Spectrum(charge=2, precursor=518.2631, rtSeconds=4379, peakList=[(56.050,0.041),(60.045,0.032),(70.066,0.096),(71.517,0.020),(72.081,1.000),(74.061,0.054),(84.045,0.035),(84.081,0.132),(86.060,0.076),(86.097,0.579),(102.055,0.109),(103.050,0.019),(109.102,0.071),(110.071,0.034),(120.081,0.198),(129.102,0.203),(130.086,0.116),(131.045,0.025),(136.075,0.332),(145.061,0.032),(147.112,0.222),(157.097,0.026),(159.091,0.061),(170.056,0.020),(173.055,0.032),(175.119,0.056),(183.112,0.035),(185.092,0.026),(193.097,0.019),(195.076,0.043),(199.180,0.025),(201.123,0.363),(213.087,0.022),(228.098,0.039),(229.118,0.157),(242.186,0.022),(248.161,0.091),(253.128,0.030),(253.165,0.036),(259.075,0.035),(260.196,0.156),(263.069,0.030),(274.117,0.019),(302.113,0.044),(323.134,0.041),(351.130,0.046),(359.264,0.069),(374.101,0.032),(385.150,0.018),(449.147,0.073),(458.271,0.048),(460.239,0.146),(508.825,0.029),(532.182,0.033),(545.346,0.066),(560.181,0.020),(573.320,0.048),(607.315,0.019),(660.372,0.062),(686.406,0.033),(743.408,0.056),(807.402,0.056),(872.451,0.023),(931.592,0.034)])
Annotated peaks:
* 147.112 = y(1)
* 260.196 = y(2)
* 359.264 = y(3)
* 545.346 = y(4)
* 660.372 = y(5)
* 807.402 = y(6)
* 229.118 = b(2)
* 129.102 = y(1)-18
* 130.086 = y(1)-17
* 242.186 = y(2)-18
* 743.408 = y(6)-64
* 872.451 = y(7)-64
* 201.123 = a(2)
* 263.069 = internal M[Oxidation]D
* 274.117 = internal DW-28
* 302.113 = internal DW
* 449.147 = internal M[Oxidation]DW
* 72.081 = imm. V
* 84.045 = imm. E-18
* 84.081 = imm. K-17
* 86.097 = imm. L/I
* 102.055 = imm. E
* 159.091 = imm. W
Peptide call: VEM[Oxidation]DWVLK
Assignment confidence: 99%
Formula: C47H74N10O14S | Peptide ends: one end was not made by the enzyme | Order not fixed by the main ion series: V1-E2

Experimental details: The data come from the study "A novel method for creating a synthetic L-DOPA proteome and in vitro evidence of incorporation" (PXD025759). The sample derives from Homo sapiens. Sample details: strain: SH-SY5Y; material: cell lysate tryptic digest (pooled, untreated cells); treatment: tyrosinase conversion; dose: tyrosinase:peptide 2:1. Protein digestion was performed with trypsin. Spectra from Q Exactive.